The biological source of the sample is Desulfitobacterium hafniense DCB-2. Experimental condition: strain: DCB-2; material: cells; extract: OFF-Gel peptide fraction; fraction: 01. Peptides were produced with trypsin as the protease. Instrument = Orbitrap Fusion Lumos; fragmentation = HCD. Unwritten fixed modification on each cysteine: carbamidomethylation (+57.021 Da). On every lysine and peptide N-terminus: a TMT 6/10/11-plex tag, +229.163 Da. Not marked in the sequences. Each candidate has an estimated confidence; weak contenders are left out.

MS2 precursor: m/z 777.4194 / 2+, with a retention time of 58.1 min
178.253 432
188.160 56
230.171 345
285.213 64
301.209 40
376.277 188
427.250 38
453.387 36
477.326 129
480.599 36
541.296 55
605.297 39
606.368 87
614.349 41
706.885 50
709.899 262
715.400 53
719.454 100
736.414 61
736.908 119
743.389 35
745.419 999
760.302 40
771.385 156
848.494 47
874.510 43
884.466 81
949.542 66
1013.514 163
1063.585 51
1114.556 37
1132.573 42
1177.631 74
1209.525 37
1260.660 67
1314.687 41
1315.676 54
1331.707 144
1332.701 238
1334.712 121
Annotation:
230.171: tag ion
376.277: y1
427.250: b2-CH4SO
477.326: y2
541.296: b3-CH4SO
605.297: b3
606.368: y3
719.454: y4
745.419: parent-CH4SO++
771.385: b5-CH4SO
848.494: y5
884.466: b6-CH4SO
949.542: y6
1013.514: b7-CH4SO
1063.585: y7
1114.556: b8-CH4SO
1177.631: y8
Top candidate: M(+15.99)NNTEIETK
Estimated confidence: high
Molecular formula: C59[13C]8H114N14[15N]2O23S | Bonds covered: 8 of 8 | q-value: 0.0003 | Taxon: Desulfitobacterium hafniense | Measured neutral mass: 1552.824 Da | Order taken from the database: none